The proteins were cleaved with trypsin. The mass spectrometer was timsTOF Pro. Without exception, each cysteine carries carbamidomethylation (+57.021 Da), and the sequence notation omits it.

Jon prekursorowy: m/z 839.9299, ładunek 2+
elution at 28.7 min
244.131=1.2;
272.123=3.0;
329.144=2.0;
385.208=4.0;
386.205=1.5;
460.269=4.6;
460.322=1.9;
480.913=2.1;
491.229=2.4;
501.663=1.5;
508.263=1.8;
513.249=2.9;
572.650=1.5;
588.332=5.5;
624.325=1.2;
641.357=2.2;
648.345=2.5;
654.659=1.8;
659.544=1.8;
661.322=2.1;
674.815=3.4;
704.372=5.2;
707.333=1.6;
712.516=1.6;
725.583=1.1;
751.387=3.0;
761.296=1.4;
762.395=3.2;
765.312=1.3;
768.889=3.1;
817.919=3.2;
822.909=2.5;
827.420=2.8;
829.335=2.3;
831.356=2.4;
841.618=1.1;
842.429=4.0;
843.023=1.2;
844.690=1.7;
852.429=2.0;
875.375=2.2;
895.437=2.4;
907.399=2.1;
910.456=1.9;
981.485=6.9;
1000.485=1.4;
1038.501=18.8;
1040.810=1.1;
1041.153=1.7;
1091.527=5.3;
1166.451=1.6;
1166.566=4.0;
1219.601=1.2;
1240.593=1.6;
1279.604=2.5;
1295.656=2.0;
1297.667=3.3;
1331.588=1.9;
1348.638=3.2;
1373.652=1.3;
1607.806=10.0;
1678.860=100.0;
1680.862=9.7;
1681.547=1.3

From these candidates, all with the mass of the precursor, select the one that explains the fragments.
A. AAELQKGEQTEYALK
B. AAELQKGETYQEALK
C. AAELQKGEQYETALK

Chosen: B (AAELQKGETYQEALK).

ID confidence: 0.99
What each peak is: 1678.860 (precursor) | 1038.501 (y9) | 1607.806 (y14) | 981.485 (y8) | 588.332 (y5) | 1091.527 (b10) | 704.372 (y12^2+) | 460.269 (y4) | 385.208 (b4) | 674.815 (b12^2+) | 1348.638 (b12) | 768.889 (y13^2+) | 272.123 (b3) | 751.387 (y6) | 827.420 (b8) | 641.357 (b6) | 852.429 (y7) | 329.144 (int. QEA) | 1331.588 (b12-NH3) | 910.456 (b9-H2O) | 624.325 (b6-NH3) | 1219.601 (b11) | 244.131 (a3)